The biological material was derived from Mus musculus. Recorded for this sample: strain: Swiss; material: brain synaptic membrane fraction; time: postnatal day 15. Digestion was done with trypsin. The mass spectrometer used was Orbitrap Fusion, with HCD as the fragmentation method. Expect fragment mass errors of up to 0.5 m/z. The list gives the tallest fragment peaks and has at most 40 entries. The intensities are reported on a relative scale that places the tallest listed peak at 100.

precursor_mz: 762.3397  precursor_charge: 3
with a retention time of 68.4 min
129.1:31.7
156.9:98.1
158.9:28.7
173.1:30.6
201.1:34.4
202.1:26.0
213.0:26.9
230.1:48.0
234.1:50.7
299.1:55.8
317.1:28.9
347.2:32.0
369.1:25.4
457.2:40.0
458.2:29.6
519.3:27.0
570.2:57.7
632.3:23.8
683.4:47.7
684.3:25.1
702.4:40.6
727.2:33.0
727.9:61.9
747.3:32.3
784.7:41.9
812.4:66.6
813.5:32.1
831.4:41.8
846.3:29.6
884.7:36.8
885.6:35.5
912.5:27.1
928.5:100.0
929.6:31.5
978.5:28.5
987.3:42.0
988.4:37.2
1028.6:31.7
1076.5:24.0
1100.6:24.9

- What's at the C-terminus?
  K, lysine.

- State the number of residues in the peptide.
  A total of 20 residues.

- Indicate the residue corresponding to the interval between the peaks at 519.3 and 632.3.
  Observed difference: 113.0. Matching residue: leucine or isoleucine (L/I). Residue mass: 113.1.

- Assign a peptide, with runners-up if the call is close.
  1. NDSLSSLDFDDDDVDLSREK, probability 99%

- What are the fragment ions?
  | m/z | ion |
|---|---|
| 129.1 | y1-H2O |
| 213.0 | b2-NH3 |
| 230.1 | b2 |
| 299.1 | b3-H2O |
| 317.1 | b3 |
| 519.3 | y4 |
| 632.3 | y5 |
| 727.2 | y12^2+ |
| 747.3 | y6 |
| 784.7 | y13^2+ |
| 846.3 | y7 |
| 884.7 | y15^2+ |
| 928.5 | y16^2+ |
| 1028.6 | y18^2+ |
| 1076.5 | y9 |

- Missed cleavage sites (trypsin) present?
  Missed cleavages: 1; C-terminal to R18.

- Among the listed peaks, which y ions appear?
  y4, y5, y6, y7, y9, y12, y13, y15, y16 and y18.

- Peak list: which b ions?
  b2 and b3.

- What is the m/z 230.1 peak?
  At m/z 230.1: b2, corresponding to the first 2 residues (ND), charge 1+.